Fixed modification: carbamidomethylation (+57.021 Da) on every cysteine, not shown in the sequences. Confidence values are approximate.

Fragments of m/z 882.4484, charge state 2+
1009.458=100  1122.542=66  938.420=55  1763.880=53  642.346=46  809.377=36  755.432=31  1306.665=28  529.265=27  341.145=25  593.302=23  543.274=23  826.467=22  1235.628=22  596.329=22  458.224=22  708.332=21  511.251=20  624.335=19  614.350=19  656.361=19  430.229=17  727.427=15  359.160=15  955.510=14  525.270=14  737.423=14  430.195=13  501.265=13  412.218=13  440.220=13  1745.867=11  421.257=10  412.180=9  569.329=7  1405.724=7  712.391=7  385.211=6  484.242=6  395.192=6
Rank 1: VGDSVALLAETDGDFVR
Match confidence: 99%
Theoretical neutral mass: 1762.8737 Da
Precursor error: +4.8 ppm
Intensity explained: 80%
Bonds covered: 10 of 16
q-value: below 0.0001
Precursor neutral mass: 1762.882 Da
Order taken from the database: V1-S4, G13-D14, F15-R17
Fragment matches: 1009.458 y9, 1122.542 y10, 938.420 y8, 1763.880 precursor, 642.346 b7, 809.377 y7, 755.432 b8, 1306.665 y12, 529.265 b6, 341.145 b4-H2O, 593.302 y5, 826.467 b9, 1235.628 y11, 458.224 b5, 708.332 y6, 511.251 b6-H2O, 624.335 b7-H2O, 614.350 a7, 430.229 a5, 359.160 b4, 955.510 b10, 737.423 b8-H2O, 501.265 a6, 421.257 y3, 1405.724 y13

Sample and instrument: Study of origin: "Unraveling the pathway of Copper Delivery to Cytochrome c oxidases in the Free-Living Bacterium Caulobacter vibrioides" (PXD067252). organism=Caulobacter vibrioides NA1000. Sample conditions: strain: NA1000; material: whole cells. The digest was prepared with trypsin. Instrument used: timsTOF Pro.